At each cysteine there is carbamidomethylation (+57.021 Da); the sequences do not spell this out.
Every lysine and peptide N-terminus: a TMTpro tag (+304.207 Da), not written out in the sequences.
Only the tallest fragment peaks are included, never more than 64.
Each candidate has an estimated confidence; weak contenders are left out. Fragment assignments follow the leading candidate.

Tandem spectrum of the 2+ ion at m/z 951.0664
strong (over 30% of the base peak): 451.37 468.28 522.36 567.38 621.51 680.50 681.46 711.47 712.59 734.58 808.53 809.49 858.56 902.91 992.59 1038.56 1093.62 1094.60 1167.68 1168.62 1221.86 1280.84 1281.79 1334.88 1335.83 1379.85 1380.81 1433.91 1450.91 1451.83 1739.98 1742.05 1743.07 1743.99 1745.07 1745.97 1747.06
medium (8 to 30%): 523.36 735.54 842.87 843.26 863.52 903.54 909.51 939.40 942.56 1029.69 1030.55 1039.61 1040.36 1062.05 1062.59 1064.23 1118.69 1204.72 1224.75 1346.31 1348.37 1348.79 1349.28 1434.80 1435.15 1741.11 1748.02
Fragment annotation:
| m/z | ion |
|---|---|
| 451.37 | y1 |
| 468.28 | b1 |
| 522.36 | y2 |
| 523.36 | y2 iso1 |
| 567.38 | b2 |
| 621.51 | y3 |
| 680.50 | b3 |
| 681.46 | b3 iso1 |
| 734.58 | y4 |
| 735.54 | y4 iso1 |
| 808.53 | b4 |
| 809.49 | b4 iso1 |
| 863.52 | y5 |
| 909.51 | b5 |
| 992.59 | y6 |
| 1038.56 | b6 |
| 1039.61 | b6 iso1 |
| 1093.62 | y7 |
| 1094.60 | y7 iso1 |
| 1167.68 | b7 |
| 1168.62 | b7 iso1 |
| 1204.72 | y8-NH3 |
| 1221.86 | y8 |
| 1280.84 | b8 |
| 1334.88 | y9 |
| 1335.83 | y9 iso1 |
| 1379.85 | b9 |
| 1433.91 | y10 |
| 1434.80 | y10 iso1 |
| 1450.91 | b10 |
Candidates, best first:
1. YVLQTEELVAK [very strong]
Modifications: only the fixed ones | Elemental formula: C75[13C]14H147N15[15N]4O25 | Precursor mass error: +0.8 ppm | Share of listed intensity explained: 53% | Termini: one end was not made by the enzyme | Order taken from the database: none

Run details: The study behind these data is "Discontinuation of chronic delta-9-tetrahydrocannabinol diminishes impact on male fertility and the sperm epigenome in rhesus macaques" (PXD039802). Organism of origin: Macaca mulatta. Experimental condition: run type: fraction series; material: seminal fluid; mixed conditions: pre-THC, moderate THC, heavy THC and post-discontinuation samples plus pooled reference. Peptides were produced with trypsin as the protease. Data acquired on Orbitrap Fusion. Fragments were measured at unit resolution, so match them within 0.5 m/z.